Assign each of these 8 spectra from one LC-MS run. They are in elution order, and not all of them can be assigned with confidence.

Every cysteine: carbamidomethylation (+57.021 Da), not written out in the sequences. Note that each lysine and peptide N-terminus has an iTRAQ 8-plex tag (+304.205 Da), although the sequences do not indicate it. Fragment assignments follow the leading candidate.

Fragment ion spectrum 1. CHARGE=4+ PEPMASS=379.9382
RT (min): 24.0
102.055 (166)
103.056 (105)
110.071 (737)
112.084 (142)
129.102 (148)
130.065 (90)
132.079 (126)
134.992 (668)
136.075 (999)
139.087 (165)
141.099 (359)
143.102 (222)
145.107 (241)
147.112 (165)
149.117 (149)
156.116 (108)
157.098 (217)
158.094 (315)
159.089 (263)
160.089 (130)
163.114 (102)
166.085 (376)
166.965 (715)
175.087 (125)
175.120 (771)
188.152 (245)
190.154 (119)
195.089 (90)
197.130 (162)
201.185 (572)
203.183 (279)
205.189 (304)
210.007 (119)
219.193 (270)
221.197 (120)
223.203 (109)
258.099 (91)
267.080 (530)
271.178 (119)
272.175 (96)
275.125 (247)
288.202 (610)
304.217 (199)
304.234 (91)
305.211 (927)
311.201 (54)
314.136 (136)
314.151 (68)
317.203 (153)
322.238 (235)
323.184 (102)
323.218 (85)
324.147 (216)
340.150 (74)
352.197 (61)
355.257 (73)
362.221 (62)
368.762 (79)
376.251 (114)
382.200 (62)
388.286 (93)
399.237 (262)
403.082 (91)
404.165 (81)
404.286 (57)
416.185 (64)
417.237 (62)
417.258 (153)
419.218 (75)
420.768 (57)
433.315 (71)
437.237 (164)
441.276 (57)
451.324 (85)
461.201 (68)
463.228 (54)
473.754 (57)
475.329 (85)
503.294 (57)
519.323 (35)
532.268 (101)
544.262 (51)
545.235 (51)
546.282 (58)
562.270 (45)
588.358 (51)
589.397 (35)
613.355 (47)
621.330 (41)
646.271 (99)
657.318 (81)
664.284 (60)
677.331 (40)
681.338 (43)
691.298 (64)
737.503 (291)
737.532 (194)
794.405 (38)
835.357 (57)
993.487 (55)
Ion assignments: no ion series assigned
Putative peptide: no peptide assigned
Observed mass: 1515.724 Da

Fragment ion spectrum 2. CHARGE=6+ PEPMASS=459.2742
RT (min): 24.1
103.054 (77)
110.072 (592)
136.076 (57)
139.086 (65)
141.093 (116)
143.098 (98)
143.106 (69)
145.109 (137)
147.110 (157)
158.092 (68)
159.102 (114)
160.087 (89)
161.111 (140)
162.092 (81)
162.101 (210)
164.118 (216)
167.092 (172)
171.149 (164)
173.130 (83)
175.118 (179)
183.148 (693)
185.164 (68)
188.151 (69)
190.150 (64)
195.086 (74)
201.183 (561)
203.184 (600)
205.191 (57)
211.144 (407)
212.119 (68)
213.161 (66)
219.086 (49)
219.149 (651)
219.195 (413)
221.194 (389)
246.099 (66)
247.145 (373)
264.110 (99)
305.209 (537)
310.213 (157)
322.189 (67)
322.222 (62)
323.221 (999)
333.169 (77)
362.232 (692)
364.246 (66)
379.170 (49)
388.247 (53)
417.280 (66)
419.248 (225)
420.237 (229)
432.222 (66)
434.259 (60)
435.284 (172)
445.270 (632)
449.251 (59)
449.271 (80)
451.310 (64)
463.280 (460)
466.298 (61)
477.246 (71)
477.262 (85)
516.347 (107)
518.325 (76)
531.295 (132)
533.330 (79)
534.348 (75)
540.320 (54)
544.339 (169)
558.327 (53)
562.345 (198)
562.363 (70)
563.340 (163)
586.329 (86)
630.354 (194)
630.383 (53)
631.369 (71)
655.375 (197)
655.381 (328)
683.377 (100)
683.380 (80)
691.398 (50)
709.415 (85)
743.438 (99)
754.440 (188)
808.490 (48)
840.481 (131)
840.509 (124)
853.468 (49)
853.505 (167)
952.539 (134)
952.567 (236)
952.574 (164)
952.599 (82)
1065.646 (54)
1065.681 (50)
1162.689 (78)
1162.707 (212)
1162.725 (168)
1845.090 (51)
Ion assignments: no ion series assigned
Putative peptide: not identified
Observed mass: 2749.602 Da

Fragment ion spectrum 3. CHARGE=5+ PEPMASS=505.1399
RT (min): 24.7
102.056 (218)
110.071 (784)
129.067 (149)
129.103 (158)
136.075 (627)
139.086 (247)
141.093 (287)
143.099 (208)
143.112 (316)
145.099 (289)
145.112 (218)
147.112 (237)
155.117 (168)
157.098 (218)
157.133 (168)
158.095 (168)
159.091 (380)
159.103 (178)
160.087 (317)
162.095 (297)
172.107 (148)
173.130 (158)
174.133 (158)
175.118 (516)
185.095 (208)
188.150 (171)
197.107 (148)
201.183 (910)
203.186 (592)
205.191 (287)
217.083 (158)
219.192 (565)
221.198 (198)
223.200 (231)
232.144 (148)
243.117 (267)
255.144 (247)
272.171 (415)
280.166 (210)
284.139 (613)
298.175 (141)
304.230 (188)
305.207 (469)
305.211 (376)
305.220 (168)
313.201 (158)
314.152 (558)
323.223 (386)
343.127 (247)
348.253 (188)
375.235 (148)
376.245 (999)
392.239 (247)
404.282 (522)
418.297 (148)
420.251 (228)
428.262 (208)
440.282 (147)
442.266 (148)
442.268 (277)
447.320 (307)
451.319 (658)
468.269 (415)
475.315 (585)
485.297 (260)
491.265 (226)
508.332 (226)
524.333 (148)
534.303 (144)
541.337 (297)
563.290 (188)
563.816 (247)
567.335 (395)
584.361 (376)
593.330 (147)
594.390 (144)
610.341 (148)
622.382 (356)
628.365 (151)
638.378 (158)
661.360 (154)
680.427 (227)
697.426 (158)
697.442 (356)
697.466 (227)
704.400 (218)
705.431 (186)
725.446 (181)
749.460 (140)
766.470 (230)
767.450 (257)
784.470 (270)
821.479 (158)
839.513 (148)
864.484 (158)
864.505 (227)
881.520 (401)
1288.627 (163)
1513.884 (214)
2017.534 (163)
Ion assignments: no ion series assigned
Putative peptide: not identified
Observed mass: 2520.663 Da

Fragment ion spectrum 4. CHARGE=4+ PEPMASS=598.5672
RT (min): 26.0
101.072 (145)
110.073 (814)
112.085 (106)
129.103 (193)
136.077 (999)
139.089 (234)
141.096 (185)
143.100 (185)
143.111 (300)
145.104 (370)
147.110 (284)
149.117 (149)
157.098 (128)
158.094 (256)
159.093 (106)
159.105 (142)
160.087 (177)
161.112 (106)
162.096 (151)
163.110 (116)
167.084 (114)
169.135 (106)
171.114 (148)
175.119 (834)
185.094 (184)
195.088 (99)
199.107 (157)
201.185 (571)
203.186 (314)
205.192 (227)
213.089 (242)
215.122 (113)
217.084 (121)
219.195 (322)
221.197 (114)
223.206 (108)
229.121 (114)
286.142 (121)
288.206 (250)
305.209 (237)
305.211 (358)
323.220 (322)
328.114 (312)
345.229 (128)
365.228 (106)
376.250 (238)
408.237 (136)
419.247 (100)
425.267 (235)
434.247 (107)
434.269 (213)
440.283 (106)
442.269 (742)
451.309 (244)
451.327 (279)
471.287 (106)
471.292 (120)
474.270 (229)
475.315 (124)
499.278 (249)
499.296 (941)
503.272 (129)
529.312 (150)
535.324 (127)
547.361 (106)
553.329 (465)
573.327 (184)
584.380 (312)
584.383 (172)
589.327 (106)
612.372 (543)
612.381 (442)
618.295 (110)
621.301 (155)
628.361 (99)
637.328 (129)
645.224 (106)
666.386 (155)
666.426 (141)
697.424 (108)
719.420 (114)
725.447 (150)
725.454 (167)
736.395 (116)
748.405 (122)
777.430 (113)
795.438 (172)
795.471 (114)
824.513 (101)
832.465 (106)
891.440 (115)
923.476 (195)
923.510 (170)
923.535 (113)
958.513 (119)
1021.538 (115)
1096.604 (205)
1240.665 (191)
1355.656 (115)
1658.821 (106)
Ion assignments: no ion series assigned
Putative peptide: unknown
Observed mass: 2390.240 Da

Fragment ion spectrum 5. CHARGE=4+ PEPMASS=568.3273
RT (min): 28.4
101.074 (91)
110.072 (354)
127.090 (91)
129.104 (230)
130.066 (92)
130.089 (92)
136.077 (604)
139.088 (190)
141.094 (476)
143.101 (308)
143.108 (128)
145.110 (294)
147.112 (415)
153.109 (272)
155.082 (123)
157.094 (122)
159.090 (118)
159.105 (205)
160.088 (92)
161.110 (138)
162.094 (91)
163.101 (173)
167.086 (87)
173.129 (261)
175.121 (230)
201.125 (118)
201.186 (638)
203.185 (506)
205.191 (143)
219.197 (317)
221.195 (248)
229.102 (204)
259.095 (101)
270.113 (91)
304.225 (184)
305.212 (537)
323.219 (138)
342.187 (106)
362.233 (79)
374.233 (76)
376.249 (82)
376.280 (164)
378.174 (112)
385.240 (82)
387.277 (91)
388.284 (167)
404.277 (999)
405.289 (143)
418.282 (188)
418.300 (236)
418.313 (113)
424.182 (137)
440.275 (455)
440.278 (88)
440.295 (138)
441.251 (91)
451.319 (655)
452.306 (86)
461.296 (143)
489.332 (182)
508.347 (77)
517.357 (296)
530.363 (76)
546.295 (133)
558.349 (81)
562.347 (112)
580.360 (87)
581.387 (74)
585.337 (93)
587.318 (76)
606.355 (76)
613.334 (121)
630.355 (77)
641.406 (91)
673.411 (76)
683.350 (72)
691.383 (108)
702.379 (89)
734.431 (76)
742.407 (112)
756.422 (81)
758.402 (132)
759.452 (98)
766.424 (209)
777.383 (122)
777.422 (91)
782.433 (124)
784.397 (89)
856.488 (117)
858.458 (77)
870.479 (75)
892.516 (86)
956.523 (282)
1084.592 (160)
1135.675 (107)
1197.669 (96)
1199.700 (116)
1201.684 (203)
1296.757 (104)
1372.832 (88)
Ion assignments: no ion series assigned
Putative peptide: unknown
Observed mass: 2269.280 Da

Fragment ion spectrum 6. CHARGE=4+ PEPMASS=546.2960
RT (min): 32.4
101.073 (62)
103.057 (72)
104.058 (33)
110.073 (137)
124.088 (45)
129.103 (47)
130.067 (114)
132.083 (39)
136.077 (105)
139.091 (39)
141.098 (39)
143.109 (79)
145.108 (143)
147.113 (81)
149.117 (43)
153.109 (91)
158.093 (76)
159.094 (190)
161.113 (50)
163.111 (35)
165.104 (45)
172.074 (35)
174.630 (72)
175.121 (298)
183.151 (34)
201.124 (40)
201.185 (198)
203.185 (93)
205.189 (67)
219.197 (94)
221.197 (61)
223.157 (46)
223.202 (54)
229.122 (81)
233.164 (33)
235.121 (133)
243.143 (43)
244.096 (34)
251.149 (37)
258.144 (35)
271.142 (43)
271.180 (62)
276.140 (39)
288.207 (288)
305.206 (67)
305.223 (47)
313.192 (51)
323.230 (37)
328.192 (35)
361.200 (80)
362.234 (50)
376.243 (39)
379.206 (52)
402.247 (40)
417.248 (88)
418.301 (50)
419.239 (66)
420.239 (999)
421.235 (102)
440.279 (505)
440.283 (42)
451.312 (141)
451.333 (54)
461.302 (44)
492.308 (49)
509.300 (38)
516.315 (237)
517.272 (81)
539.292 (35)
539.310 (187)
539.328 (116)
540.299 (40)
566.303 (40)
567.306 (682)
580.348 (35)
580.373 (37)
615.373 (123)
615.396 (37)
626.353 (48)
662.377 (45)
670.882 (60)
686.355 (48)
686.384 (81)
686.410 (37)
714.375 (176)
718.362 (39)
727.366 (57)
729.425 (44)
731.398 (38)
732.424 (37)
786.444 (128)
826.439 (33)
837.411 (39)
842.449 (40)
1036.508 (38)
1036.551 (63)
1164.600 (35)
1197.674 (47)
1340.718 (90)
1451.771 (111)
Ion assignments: no ion series assigned
Putative peptide: no reliable match
Observed mass: 2181.155 Da

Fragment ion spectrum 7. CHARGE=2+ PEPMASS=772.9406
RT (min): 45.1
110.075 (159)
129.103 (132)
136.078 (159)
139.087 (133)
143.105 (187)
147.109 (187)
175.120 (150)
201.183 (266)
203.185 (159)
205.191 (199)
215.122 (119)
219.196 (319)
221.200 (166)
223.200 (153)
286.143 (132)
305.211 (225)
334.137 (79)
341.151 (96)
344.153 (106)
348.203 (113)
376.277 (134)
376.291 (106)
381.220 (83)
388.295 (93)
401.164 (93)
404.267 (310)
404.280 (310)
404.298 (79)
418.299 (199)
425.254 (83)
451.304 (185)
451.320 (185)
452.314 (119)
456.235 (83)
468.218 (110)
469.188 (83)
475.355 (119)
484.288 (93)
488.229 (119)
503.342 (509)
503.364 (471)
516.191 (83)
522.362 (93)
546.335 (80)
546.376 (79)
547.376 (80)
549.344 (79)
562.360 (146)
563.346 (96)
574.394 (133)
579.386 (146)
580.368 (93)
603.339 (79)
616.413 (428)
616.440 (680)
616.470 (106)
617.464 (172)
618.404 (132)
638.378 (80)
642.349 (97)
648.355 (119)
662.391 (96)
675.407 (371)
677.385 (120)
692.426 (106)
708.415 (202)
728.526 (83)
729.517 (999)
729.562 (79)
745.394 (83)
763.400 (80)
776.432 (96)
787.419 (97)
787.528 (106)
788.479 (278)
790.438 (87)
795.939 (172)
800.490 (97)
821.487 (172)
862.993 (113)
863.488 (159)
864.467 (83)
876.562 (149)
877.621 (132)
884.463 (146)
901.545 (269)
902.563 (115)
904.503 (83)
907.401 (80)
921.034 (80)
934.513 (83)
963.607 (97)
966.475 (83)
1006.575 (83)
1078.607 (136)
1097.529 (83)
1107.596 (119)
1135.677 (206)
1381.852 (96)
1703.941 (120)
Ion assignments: no ion series assigned
Putative peptide: not identified
Observed mass: 1543.867 Da

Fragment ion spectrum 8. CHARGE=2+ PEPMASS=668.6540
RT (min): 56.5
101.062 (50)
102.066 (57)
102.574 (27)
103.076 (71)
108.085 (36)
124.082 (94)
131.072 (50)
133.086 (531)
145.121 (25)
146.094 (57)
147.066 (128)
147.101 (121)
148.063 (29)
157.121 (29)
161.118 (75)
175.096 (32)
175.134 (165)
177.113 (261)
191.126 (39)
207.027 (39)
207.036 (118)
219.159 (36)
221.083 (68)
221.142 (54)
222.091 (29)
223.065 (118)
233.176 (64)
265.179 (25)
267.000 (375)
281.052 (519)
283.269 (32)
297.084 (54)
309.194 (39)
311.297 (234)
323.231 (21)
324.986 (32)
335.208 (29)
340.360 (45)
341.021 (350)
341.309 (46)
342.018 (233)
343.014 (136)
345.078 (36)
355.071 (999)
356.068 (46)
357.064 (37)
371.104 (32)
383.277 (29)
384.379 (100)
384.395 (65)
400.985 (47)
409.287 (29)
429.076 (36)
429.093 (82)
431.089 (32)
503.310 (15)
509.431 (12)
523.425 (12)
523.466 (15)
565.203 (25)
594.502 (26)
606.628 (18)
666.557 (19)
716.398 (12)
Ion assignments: no ion series assigned
Putative peptide: unknown
Observed mass: 1335.293 Da

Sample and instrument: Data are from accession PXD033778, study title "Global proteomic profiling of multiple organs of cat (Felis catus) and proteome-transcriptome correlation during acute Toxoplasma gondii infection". The sample was prepared from Felis catus. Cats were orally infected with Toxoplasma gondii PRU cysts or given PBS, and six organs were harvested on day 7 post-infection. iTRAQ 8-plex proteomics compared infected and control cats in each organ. Peptides were generated by digestion with trypsin. Spectrometer: TripleTOF 5600.